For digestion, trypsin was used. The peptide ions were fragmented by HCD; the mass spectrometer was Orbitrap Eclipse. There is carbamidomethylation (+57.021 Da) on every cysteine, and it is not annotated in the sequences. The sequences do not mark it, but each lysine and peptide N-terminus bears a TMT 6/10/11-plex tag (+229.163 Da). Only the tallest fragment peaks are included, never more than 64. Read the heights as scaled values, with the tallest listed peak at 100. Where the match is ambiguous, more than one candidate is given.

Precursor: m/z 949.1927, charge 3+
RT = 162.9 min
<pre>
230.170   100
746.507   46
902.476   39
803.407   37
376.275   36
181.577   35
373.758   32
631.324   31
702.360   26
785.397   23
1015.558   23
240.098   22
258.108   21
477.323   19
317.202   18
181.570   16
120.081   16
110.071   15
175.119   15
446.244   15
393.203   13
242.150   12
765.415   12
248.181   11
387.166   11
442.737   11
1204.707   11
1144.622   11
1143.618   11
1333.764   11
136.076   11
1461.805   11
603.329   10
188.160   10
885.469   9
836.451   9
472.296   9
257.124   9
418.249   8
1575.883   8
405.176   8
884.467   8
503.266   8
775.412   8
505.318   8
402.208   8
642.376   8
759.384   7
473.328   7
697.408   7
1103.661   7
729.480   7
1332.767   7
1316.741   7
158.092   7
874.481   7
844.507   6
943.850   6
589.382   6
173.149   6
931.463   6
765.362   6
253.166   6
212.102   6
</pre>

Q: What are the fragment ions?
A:
376.275 → y1
477.323 → y2
746.507 → y4
373.758 → y4 2+
1103.661 → y7
1204.707 → y8
1332.767 → y9
1461.805 → y10
317.202 → b1
446.244 → b2
503.266 → b3
631.324 → b4
702.360 → b5
803.407 → b6
902.476 → b7
1015.558 → b8
1143.618 → b9
729.480 → y4-NH3
844.507 → y5-NH3
785.397 → b6-H2O
884.467 → b7-H2O
418.249 → a2
603.329 → a4
775.412 → a6
874.481 → a7
240.098 → internal-EQ-H2O
242.150 → internal-IQ
257.124 → internal-QQ
258.108 → internal-EQ
230.170 → cleaved tag
885.469 → b7-H2O 13C
1144.622 → b9 13C
1333.764 → y9 13C

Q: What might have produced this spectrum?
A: {"SEGQATVIQQLEQTIEDLRTK": "99%"}

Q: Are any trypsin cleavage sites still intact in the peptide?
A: Yes, 1: after R19.